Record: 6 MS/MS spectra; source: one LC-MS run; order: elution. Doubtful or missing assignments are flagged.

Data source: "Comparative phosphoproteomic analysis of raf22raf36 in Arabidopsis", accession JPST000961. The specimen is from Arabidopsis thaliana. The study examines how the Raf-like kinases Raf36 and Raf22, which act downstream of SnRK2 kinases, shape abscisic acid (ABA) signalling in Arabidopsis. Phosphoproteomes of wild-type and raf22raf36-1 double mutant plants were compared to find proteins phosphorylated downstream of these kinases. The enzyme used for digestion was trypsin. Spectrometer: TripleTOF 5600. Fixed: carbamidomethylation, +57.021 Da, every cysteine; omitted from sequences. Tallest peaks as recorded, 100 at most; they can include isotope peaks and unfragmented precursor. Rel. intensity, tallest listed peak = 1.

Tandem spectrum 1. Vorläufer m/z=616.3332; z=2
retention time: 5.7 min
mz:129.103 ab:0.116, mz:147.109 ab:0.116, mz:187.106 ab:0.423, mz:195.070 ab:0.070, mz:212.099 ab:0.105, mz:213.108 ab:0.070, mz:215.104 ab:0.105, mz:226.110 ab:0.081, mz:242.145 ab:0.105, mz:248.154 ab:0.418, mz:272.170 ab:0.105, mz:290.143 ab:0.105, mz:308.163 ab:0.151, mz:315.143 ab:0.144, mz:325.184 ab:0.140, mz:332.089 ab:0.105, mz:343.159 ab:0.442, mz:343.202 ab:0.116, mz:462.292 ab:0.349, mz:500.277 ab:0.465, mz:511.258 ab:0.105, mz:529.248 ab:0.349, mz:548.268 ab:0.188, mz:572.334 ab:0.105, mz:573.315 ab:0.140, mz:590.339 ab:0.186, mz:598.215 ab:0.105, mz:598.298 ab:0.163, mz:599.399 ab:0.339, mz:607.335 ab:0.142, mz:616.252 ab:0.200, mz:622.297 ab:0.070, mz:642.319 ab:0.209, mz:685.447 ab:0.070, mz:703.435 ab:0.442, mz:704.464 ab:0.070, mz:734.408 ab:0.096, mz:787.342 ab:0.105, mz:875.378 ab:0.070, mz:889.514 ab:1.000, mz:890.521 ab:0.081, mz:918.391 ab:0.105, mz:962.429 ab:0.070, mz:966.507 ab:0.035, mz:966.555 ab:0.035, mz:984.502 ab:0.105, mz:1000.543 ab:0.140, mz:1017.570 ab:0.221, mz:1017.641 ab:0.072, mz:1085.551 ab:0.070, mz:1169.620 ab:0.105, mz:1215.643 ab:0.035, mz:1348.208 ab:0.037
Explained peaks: 147.109 is y1 +K; 462.292 is y4 +TIT; 590.339 is y5 +Q; 703.435 is y6 +L; 889.514 is y7 +W; 1017.570 is y8 +Q; 215.104 is b2 +DV; 343.159 is b3 +Q; 529.248 is b4 +W; 642.319 is b5 +L; 984.502 is b8 +QTI; 1085.551 is b9 +T; 129.103 is y1-H2O; 572.334 is y5-H2O; 573.315 is y5-NH3; 1000.543 is y8-NH3; 500.277 is y8-H2O²⁺; 966.507 is b8-H2O; 187.106 is a2; 607.335 is p-H2O²⁺; 315.143 is internal-QW; 890.521 is y7 isotope
Peptide call: DVQWLQTITK (prob. 0.90)
Modifications: none

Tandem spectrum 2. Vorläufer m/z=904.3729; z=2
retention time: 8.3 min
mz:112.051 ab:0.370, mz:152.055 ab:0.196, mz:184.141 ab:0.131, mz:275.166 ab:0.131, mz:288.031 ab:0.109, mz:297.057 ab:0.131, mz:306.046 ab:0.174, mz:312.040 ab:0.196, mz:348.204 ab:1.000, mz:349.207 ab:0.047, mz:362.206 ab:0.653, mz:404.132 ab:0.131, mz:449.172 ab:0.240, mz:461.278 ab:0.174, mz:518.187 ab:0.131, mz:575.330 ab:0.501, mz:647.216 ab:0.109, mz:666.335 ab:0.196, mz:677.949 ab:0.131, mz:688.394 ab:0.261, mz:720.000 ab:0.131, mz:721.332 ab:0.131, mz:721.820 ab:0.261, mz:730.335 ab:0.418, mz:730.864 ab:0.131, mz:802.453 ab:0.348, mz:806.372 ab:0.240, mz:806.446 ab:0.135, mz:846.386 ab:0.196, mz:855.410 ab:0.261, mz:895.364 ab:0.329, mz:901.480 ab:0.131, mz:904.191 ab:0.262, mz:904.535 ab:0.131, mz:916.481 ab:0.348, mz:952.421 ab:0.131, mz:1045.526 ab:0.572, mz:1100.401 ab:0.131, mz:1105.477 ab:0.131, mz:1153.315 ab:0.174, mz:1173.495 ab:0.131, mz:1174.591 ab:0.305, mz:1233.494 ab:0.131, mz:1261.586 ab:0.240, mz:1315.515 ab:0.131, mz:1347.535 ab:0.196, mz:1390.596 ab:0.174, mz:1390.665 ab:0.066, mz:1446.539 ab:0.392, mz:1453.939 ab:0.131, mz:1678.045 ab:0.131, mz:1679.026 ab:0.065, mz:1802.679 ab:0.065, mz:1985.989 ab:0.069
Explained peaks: 362.206 is y3 +SQK; 461.278 is y4 +V; 688.394 is y6 +LN; 802.453 is y7 +N; 916.481 is y8 +N; 1045.526 is y9 +E; 1174.591 is y10 +E; 1261.586 is y11 +S; 1390.665 is y12 +E; 1446.539 is b12; 730.335 is y13-H3PO4²⁺; 449.172 is b4-H3PO4; 895.364 is p-H2O²⁺
Peptide call: YSS[Phospho]ESEENNLNVSQK (prob. 0.75) / YS[Phospho]SESEENNLNVSQK (prob. 0.25)
The site of the modification is ambiguous.

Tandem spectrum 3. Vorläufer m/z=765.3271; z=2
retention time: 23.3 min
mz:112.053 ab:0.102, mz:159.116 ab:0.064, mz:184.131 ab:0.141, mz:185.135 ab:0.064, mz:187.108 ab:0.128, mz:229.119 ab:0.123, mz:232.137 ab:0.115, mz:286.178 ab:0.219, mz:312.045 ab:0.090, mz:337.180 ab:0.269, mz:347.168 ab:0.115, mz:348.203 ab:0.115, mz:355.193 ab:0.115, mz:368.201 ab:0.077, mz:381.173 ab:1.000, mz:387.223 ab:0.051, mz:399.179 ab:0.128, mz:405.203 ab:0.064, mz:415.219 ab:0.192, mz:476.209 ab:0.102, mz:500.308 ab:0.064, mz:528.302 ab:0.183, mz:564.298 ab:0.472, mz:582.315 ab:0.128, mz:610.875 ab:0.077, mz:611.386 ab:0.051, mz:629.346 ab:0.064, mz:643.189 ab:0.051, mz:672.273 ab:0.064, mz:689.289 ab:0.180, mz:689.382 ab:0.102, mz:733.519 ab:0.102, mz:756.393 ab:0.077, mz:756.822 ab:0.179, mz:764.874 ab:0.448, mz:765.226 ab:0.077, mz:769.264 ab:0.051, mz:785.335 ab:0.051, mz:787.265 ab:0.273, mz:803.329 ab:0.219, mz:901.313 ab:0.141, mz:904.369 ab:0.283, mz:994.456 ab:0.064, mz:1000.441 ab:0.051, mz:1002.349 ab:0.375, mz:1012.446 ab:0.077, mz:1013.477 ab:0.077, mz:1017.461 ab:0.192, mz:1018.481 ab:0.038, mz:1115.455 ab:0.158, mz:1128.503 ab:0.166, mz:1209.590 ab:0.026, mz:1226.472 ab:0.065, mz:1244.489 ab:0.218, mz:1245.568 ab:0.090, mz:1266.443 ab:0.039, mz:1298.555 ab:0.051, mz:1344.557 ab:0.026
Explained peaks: 232.137 is y2 +GR; 347.168 is y3 +D; 476.209 is y4 +E; 787.265 is y7 +GSS[Phospho]; 901.313 is y8 +N; 1002.349 is y9 +T; 1115.455 is y10 +L; 1244.489 is y11 +E; 672.273 is y12²⁺ +V; 187.108 is b2 +SV; 286.178 is b3 +V; 415.219 is b4 +E; 528.302 is b5 +L; 629.346 is b6 +T; 689.289 is y7-H3PO4; 769.264 is y7-H2O; 803.329 is y8-H3PO4; 904.369 is y9-H3PO4; 1017.461 is y10-H3PO4; 1226.472 is y11-H2O; 1245.568 is y12-H3PO4; 159.116 is a2; 387.223 is a4; 500.308 is a5; 756.822 is p-NH3²⁺; 229.119 is internal-VE
Peptide call: SVVELTNGSS[Phospho]EDGR (prob. 0.65) / SVVELTNGS[Phospho]SEDGR (prob. 0.35)
The site of the modification is ambiguous.

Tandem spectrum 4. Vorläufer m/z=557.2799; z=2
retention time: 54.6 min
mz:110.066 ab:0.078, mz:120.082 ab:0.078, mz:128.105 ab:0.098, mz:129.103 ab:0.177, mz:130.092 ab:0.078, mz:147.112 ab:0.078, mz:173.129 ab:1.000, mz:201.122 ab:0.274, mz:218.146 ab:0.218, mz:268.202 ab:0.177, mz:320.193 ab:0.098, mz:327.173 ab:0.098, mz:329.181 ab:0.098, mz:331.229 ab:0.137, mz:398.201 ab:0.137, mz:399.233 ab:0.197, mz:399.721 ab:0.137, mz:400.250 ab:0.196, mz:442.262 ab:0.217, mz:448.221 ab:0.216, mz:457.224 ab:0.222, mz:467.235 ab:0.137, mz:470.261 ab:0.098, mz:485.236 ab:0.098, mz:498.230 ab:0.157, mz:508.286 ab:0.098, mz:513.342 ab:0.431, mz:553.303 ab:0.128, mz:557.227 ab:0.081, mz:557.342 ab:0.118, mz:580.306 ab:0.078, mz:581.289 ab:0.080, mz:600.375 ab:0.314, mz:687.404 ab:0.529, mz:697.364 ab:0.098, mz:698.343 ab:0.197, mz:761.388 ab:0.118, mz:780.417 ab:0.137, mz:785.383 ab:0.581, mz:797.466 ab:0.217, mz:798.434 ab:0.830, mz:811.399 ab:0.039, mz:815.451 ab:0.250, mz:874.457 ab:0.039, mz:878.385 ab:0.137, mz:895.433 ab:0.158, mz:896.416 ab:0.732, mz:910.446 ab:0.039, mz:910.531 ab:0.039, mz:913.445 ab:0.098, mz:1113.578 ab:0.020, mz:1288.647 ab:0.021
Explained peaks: 147.112 is y1 +K; 218.146 is y2 +A; 331.229 is y3 +I; 498.230 is y4 +S[Phospho]; 698.343 is y6 +SL; 785.383 is y7 +S; 913.445 is y8 +Q; 457.224 is y8²⁺; 201.122 is b2 +SL; 329.181 is b3 +Q; 896.416 is b8; 129.103 is y1-H2O; 400.250 is y4-H3PO4; 513.342 is y5-H3PO4; 600.375 is y6-H3PO4; 687.404 is y7-H3PO4; 815.451 is y8-H3PO4; 895.433 is y8-H2O; 448.221 is y8-H2O²⁺; 398.201 is b4-H2O; 485.236 is b5-H2O; 798.434 is b8-H3PO4; 878.385 is b8-H2O; 173.129 is a2; 508.286 is p-H3PO4²⁺
Peptide call: SLQSSLS[Phospho]IAK (prob. 0.99)
Modifications: phosphorylation on S7

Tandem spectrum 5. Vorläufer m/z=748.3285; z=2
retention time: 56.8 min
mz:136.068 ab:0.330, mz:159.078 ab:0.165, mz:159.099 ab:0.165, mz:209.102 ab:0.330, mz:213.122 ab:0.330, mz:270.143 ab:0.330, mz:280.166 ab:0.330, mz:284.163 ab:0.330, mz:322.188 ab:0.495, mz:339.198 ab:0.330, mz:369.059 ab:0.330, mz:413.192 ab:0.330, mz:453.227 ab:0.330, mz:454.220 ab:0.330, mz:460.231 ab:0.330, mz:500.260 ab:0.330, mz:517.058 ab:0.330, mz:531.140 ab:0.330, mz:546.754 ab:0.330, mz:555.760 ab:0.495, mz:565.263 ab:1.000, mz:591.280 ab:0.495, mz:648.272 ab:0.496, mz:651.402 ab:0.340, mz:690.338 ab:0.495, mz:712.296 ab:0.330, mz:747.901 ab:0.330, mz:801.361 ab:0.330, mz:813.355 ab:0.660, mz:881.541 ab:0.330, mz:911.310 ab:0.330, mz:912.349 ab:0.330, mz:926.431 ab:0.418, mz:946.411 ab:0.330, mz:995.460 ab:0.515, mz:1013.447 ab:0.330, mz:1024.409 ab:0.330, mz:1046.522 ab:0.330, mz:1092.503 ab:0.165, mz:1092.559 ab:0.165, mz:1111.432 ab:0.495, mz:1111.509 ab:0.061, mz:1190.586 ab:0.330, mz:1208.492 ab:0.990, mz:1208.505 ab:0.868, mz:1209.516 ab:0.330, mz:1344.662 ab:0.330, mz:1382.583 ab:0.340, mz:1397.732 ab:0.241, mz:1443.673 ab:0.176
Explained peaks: 322.188 is y2 +FR; 1024.409 is y8; 1111.432 is y9 +S; 1208.505 is y10 +P; 648.272 is y11²⁺ +S; 1382.583 is y12 +S; 565.263 is y5-H3PO4; 712.296 is y6-H3PO4; 813.355 is y7-H3PO4; 926.431 is y8-H3PO4; 555.760 is y10-H3PO4²⁺; 270.143 is b3-H2O; 1209.516 is y10 isotope
Peptide call: ISSPSLTM[Oxidation]SSS[Phospho]FR (prob. 0.70) / ISSPSLTM[Oxidation]S[Phospho]SSFR (prob. 0.15) / ISSPSLTM[Oxidation]SS[Phospho]SFR (prob. 0.15)
The site of the modification is ambiguous.

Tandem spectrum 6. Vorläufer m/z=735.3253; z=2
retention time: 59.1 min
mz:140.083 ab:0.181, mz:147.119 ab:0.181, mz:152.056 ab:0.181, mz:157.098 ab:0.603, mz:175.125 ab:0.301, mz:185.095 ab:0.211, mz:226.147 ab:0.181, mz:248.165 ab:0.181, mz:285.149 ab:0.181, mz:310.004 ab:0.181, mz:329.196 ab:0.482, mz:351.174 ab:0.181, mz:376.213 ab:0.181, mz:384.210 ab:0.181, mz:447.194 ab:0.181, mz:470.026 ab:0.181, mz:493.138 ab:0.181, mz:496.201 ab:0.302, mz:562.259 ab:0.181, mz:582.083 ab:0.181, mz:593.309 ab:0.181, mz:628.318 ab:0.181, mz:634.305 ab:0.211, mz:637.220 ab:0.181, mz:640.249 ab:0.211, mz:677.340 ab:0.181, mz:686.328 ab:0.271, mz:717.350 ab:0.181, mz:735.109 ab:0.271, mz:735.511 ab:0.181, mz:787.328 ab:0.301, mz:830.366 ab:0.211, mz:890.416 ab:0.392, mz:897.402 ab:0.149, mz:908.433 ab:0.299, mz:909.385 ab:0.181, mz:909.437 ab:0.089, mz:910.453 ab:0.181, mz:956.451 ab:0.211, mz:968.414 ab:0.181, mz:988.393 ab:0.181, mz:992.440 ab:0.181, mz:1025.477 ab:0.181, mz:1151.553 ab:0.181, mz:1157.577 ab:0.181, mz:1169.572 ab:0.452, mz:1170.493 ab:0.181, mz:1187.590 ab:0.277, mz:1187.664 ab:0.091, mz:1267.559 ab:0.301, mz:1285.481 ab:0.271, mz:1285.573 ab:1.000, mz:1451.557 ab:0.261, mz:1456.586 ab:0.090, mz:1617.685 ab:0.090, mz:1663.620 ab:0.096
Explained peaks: 329.196 is y3 +PGR; 496.201 is y4 +S[Phospho]; 640.249 is y6 +GS; 787.328 is y7 +F; 988.393 is y9 +NS; 1285.573 is y12 +PSL; 185.095 is b2 +SP; 890.416 is y9-H3PO4; 1170.493 is y11-H2O; 1187.590 is y12-H3PO4; 1267.559 is y12-H2O; 351.174 is b4-H2O; 956.451 is b10-H2O; 157.098 is a2; 686.328 is p-H3PO4²⁺
Peptide call: SPPSLNSFGSS[Phospho]PGR (prob. 0.85) / SPPSLNSFGS[Phospho]SPGR (prob. 0.05)
The site of the modification is ambiguous.
Modifications: phosphorylation on S11